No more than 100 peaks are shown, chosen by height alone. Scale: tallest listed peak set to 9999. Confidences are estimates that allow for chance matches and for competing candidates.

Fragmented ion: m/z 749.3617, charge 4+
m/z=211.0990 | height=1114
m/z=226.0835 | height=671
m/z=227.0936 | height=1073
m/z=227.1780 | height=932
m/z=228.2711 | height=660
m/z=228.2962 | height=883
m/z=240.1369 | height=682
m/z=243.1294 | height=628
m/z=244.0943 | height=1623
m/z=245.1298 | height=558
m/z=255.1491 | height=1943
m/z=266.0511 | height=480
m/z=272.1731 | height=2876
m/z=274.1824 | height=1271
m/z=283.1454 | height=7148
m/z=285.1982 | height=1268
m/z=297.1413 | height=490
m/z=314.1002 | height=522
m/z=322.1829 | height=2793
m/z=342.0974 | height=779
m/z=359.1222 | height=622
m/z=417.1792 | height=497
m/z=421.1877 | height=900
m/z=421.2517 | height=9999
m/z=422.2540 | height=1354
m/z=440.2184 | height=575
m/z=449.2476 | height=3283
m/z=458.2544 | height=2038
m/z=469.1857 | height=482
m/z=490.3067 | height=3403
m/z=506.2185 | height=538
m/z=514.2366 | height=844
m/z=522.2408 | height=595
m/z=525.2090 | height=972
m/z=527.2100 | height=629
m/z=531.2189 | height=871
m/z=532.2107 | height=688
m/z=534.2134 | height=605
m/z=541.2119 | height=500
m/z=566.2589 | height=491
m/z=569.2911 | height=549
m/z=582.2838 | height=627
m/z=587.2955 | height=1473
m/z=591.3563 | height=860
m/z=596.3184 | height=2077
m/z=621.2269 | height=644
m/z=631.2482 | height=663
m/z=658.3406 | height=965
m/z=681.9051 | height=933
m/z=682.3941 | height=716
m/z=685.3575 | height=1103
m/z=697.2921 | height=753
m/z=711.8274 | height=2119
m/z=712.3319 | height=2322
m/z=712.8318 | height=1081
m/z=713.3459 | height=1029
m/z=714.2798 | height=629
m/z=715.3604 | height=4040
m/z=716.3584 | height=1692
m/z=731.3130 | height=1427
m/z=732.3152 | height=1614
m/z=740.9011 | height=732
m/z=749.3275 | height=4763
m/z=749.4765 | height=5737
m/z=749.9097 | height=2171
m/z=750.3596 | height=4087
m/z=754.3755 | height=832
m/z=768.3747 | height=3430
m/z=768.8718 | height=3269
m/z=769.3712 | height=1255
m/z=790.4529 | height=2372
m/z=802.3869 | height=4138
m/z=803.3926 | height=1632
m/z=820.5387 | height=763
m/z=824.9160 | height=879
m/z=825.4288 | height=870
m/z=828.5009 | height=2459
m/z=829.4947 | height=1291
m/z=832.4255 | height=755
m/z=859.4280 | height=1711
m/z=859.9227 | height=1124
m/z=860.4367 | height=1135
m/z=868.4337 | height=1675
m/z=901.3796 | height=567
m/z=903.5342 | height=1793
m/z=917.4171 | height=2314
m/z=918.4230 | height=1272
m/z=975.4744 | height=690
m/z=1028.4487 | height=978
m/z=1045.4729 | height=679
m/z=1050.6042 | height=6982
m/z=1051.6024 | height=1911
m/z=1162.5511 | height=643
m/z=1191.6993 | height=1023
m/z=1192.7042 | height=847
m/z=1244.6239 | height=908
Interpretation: [Gln->pyro-Glu]-QKAEVYSHVHMELISVDQDSGAEWPR (near certain)
Modifications: cyclisation to pyroglutamate on the N-terminus; Theoretical neutral mass: 2993.3978 Da; Mass error: +6.6 ppm; Cleavages seen: 15 of 25; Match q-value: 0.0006; Order taken from the database: Q1-K2, A3-E4, V5-H10, M11-E12, V16-D17, P25-R26
Assignments: 240.1369 = b2, 255.1491 = y2-NH3, 272.1731 = y2, 359.1222 = internal-DQD, 440.2184 = b4, 458.2544 = y3, 514.2366 = y9-H2O 2+, 569.2911 = y4-H2O, 587.2955 = y4, 658.3406 = y5, 711.8274 = b12 2+, 712.3319 = b12 2+ M+1, 712.8318 = b12 2+ M+2, 715.3604 = y6, 716.3584 = y6 M+1, 768.3747 = b13 2+, 768.8718 = b13 2+ M+1, 769.3712 = b13 2+ M+2, 802.3869 = y7, 803.3926 = y7 M+1, 824.9160 = b14 2+, 859.4280 = b15-H2O 2+, 859.9227 = b15-H2O 2+ M+1, 868.4337 = b15 2+, 917.4171 = y8, 918.4230 = y8 M+1, 975.4744 = b17 2+, 1028.4487 = y9-NH3, 1045.4729 = y9, 1162.5511 = b10

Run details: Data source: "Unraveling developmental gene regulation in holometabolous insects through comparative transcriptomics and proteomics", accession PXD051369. Sample organism: Bombyx mori. Recorded for this sample: material: whole animal; time: egg, freshly laid (white); stage: egg. Enzyme used for proteolysis: trypsin. Spectra were recorded on Orbitrap Exploris 480 using HCD fragmentation.